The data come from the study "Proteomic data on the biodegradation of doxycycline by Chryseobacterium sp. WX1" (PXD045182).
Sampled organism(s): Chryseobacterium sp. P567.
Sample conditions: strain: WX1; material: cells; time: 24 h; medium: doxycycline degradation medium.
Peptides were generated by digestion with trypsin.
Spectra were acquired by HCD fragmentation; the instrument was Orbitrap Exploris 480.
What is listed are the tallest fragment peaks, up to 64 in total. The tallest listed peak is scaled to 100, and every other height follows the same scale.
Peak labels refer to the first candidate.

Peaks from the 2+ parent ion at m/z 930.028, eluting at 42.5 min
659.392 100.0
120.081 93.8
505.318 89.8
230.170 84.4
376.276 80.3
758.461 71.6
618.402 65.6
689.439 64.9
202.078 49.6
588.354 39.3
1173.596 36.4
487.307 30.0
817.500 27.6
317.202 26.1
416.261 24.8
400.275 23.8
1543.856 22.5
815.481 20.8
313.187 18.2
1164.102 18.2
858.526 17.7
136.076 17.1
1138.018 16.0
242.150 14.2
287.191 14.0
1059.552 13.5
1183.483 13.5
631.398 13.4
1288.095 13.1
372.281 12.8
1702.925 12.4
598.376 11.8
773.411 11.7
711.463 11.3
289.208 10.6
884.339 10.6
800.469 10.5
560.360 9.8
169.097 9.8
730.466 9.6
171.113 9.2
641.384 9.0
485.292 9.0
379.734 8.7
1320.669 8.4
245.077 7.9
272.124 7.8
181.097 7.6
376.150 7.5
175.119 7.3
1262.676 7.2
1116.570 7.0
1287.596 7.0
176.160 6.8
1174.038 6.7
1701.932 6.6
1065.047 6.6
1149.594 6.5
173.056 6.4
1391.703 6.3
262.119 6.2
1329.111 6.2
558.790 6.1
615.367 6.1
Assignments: 175.12 (y1 +R), 416.26 (y4 +AIG), 773.41 (y7 +EID), 317.20 (b1 +(tmt)-S), 485.29 (b3 +PA), 598.38 (b4 +I), 711.46 (b5 +I), 858.53 (b6 +F), 289.21 (a1), 120.08 (immonium F), 230.17 (whole tag)
Hits:
* (tmt)-SPAIIFIDEIDAIGR (high)
Modified residues: a TMT 6/10/11-plex tag on the N-terminus; Chemical formula: C82[13C]4H140N19[15N]O25; Matched intensity: 22%; Cleavages seen: 8 of 14; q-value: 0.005; Order not shown by the fragments: P2-A3, I7-D8, E9-D11, A12-G14